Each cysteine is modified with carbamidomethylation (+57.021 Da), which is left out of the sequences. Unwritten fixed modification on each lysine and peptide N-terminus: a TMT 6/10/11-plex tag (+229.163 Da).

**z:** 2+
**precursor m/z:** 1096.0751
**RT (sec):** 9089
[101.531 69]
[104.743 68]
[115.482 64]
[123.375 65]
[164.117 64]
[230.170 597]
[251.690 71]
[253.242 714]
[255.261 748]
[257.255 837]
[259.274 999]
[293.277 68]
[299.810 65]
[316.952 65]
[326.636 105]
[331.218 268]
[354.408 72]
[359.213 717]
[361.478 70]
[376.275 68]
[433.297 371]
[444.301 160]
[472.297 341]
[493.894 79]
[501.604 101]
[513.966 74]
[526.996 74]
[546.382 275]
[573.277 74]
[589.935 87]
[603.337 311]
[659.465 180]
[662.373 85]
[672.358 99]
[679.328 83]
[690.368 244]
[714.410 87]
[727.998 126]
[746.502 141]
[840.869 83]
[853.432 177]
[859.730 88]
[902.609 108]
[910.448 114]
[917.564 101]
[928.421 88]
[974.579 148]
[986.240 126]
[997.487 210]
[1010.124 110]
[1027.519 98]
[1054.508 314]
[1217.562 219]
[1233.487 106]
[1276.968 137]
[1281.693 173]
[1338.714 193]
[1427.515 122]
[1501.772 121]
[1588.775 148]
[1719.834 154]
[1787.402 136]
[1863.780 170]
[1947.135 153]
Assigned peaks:
* 376.275 = y1
* 433.297 = y2
* 546.382 = y3
* 659.465 = y4
* 746.502 = y5
* 917.564 = y7
* 974.579 = y8
* 1281.693 = y11
* 1338.714 = y12
* 1501.772 = y13
* 1719.834 = y15
* 359.213 = b1
* 472.297 = b2
* 603.337 = b3
* 690.368 = b4
* 853.432 = b5
* 910.448 = b6
* 997.487 = b7
* 1054.508 = b8
* 1217.562 = b9
* 672.358 = b4-H2O
* 331.218 = a1
* 444.301 = a2
* 662.373 = a4
* 230.170 = intact tag
Peptide call: EIMSYGSGYGGNSLLGK
Confidence in the match: 0.99
Monoisotopic mass: 2190.1396 Da
Mass error: -1.8 ppm
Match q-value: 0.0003
Measured neutral mass: 2190.136 Da
Order not fixed by the main ion series: G11-N12

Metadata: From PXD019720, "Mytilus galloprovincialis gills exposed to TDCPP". Taxon: Mytilus galloprovincialis. Recorded for this sample: run type: fraction series; material: gills; mixed conditions: control, solvent control (acetone) and TDCPP 10 µg/L at 7 and 28 days; extract: high pH reversed-phase peptide fraction; fraction: fraction 6. The proteins were cleaved with trypsin. Data were collected on LTQ Orbitrap Elite.